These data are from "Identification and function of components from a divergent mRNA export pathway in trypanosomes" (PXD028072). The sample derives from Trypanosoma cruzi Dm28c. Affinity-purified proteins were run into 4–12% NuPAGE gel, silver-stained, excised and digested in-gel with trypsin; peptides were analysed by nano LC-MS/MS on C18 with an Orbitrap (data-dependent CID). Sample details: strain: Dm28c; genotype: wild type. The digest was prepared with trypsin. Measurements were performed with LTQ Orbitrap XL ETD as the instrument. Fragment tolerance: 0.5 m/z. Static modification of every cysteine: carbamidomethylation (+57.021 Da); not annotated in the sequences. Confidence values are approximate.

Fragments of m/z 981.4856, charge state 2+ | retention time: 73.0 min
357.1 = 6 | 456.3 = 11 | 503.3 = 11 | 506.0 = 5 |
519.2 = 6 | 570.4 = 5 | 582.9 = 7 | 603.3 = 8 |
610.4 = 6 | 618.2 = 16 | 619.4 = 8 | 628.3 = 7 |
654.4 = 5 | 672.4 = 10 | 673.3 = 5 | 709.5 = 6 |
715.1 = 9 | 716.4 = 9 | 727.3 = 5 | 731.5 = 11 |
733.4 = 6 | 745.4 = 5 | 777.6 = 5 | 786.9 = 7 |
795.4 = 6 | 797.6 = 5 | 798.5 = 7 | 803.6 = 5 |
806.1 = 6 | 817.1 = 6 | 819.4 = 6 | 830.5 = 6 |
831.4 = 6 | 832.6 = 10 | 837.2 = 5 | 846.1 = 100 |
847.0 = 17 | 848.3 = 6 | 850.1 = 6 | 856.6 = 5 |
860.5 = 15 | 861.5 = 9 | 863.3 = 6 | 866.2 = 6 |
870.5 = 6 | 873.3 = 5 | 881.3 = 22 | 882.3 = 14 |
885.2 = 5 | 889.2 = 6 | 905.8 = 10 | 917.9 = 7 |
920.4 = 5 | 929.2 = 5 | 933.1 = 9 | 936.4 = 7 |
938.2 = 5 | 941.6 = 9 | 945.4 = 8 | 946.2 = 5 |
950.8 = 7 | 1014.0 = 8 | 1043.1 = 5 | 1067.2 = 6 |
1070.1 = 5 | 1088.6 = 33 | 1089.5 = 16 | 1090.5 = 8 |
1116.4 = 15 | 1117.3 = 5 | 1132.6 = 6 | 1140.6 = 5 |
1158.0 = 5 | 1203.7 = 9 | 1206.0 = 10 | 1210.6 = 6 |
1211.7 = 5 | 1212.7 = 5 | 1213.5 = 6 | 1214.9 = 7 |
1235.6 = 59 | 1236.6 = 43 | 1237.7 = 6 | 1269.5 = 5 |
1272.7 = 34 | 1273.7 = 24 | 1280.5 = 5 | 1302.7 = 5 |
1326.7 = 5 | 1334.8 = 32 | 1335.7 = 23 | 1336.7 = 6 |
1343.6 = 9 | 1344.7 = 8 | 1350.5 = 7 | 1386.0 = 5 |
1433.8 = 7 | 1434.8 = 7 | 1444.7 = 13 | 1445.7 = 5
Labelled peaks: y5 (503.3) | b6-H2O (610.4) | y6 (618.2) | y6 isotope (619.4) | b6 (628.3) | b7-H2O (709.5) | b7 (727.3) | y7 (731.5) | y15 2+ (846.1) | y8 (860.5) | y8 isotope (861.5) | y16 2+ (881.3) | y10 (1088.6) | y10 isotope (1089.5) | b11-H2O (1213.5) | y11 (1235.6) | y11 isotope (1236.6) | b12-H2O (1326.7) | y12 (1334.8) | y12 isotope (1335.7) | y13 (1433.8) | y13 isotope (1434.8)
Shortlist:
#1 EAAPCVVFIDEIDAIGSR	firm
Elemental formula: C85H136N22O29S
Matched intensity: 44%
Backbone bonds with an ion: 10 of 17
Taxon: Trypanosoma cruzi
Order not shown by the fragments: E1-A2, P4-C5, I9-D10, A14-R18